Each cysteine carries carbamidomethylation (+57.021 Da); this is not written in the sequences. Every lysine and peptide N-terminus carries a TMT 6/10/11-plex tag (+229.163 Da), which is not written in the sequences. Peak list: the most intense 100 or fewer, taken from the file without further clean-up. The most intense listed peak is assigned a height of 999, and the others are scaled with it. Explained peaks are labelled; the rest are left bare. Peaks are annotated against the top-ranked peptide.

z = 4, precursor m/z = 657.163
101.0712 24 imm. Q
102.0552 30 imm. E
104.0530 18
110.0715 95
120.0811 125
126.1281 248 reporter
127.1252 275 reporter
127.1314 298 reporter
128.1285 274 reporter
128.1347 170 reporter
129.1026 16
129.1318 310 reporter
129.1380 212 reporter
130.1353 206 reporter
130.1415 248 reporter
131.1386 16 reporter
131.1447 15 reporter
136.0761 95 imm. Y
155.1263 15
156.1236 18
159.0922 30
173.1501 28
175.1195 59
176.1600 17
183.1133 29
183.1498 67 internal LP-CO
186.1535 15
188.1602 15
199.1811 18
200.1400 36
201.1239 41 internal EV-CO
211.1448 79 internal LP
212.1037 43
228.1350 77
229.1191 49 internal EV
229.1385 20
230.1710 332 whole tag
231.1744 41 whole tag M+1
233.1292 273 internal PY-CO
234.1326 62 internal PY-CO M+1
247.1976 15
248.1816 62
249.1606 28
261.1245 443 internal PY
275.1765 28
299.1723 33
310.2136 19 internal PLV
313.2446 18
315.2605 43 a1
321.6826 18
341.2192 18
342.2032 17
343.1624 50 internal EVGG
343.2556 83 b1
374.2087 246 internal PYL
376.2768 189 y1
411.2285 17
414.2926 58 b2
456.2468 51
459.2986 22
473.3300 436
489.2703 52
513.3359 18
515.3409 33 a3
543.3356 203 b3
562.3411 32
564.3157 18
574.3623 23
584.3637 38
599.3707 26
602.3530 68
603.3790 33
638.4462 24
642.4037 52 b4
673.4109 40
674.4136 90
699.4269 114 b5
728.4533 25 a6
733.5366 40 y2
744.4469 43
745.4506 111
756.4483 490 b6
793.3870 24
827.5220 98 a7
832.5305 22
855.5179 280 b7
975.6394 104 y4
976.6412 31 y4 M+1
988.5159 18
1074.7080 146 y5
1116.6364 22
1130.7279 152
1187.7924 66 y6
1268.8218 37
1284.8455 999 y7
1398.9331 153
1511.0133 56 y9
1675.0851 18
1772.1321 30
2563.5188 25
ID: IAEVGGVPYLLPLVNQKK
Chance of being right: 0.99
Modified residues: only the fixed ones | Formula: C115[13C]12H212N25[15N]3O30 | Share of listed intensity explained: 74% | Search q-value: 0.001 | Protein's organism: Homo sapiens | Measured neutral mass: 2624.623 Da | Stretches of unproven order: P8-Y9, N15-Q16

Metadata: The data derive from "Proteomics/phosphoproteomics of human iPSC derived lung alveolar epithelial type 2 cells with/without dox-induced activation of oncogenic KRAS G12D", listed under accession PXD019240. The origin of the sample is Homo sapiens. Sample details: strain: iPSC line with NKX2-1 GFP and SFTPC tdTomato reporters; material: iPSC-derived alveolar epithelial type 2 cells; genotype: doxycycline-inducible KRAS G12D in AAVS1; extract: whole proteome; tmt mix: doxycycline vs vehicle. Digest: trypsin. Instrument = Q Exactive HF-X. Where isotope peaks gave a fragment's charge, it was converted to its singly charged m/z.